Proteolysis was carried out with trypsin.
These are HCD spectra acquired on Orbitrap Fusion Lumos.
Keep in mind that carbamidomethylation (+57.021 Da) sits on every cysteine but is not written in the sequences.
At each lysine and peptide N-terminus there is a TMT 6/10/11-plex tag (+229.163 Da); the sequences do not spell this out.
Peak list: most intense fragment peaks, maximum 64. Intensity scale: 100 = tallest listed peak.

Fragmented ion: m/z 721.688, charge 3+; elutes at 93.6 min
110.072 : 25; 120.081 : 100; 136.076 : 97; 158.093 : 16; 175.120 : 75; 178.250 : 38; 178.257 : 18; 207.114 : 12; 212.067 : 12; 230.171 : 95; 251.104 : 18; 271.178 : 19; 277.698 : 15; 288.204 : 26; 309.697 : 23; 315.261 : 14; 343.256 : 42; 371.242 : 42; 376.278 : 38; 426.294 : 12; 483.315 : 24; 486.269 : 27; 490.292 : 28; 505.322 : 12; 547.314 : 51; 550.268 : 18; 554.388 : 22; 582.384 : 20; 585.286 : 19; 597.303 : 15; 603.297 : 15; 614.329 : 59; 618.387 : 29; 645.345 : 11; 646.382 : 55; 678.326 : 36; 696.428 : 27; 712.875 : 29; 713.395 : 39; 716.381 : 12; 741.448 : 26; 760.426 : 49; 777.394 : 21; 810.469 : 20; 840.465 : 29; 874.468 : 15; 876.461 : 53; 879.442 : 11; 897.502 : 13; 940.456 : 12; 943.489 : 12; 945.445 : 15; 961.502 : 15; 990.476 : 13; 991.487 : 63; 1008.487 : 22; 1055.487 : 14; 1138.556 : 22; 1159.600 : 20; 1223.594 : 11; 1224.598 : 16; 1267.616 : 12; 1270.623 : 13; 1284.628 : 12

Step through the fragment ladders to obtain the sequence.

Precursor: m/z 721.688; charge: 3+; neutral mass: 2162.042 Da.

y series, C-terminal residue first, counted from water plus a proton (19.018):
y1 175.120: +156.102 = R
y2 288.204: +113.084 = L/I
y4 550.268: +262.064 = a gap that fits D + M(+15.99), or M + M (order open)
y5 678.326: +128.058 = Q
y6 777.394: +99.068 = V
y7 940.456: +163.062 = Y
y8 1055.487: +115.031 = D
From the end of the y ladder to the whole peptide (MH+): 1107.56 = a gap of unknown composition

b series read N-terminus first; origin at a proton (1.007):
b1 343.256: +342.249 = L/I with the terminal +229.16
b2 490.292: +147.036 = M(+15.99)
b3 547.314: +57.022 = G
b4 646.382: +99.068 = V
b5 760.426: +114.044 = N
b6 874.468: +114.042 = N
b7 961.502: +87.034 = S
b9 1223.594: +262.092 = a gap that fits D + F, or M + M (order open)

b 961.502 plus y 1055.487 differs from the neutral mass plus two protons by 147.07 = F

What the steps support is LM[Oxidation]GVNNSFDYVQ[262.064]LR; they leave the rest open. Mass does not tell L from I, so L stands for either.

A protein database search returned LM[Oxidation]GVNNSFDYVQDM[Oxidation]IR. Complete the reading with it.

DM[Oxidation] weighs 262.062, for the gap of 262.064.
Whole peptide: calculated 2162.034 Da, measured 2162.042.

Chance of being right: 99%
Annotated peaks:
175.120	y1
288.204	y2
550.268	y4
678.326	y5
777.394	y6
940.456	y7
1055.487	y8
343.256	b1
490.292	b2
547.314	b3
646.382	b4
760.426	b5
874.468	b6
961.502	b7
1223.594	b9
158.093	y1-NH3
271.178	y2-NH3
371.242	y3-CH4SO
486.269	y4-CH4SO
614.329	y5-CH4SO
713.395	y6-CH4SO
876.461	y7-CH4SO
991.487	y8-CH4SO
1138.556	y9-CH4SO
426.294	b2-CH4SO
483.315	b3-CH4SO
582.384	b4-CH4SO
696.428	b5-CH4SO
810.469	b6-CH4SO
897.502	b7-CH4SO
943.489	b7-H2O
1159.600	b9-CH4SO
315.261	a1
618.387	a4
120.081	immonium F
136.076	immonium Y
230.171	intact tag
1224.598	b9 iso1